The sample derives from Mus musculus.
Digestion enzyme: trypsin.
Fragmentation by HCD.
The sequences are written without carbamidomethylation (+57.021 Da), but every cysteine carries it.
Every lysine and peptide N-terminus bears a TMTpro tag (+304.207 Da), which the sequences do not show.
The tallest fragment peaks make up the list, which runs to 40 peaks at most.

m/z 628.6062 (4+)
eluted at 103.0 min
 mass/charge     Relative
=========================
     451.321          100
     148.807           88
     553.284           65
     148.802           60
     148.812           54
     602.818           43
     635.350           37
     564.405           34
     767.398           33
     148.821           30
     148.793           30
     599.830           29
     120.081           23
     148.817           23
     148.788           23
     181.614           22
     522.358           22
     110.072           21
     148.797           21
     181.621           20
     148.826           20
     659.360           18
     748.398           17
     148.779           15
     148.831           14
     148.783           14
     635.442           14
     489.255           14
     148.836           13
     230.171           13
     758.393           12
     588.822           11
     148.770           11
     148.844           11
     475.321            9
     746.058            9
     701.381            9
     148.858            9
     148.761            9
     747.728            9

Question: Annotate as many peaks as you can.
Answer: 451.321 is y1, 564.405 is y2, 635.442 is y3, 489.255 is b6²⁺, 553.284 is b7²⁺, 602.818 is b8²⁺, 659.360 is b9²⁺, 767.398 is b11²⁺, 758.393 is b11-H2O²⁺, 110.072 is Imm-H, 120.081 is Imm-F

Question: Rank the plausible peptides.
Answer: TAHSFEQVLTDITEAIK (prob. 99%)

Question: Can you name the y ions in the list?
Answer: y1, y2 and y3.

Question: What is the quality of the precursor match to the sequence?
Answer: m/z calculated: 628.6042. Resulting error: +3.2 ppm.

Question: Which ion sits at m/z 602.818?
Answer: The ion at m/z 602.818 is b8²⁺, corresponding to the first 8 residues (TAHSFEQV), charge 2+.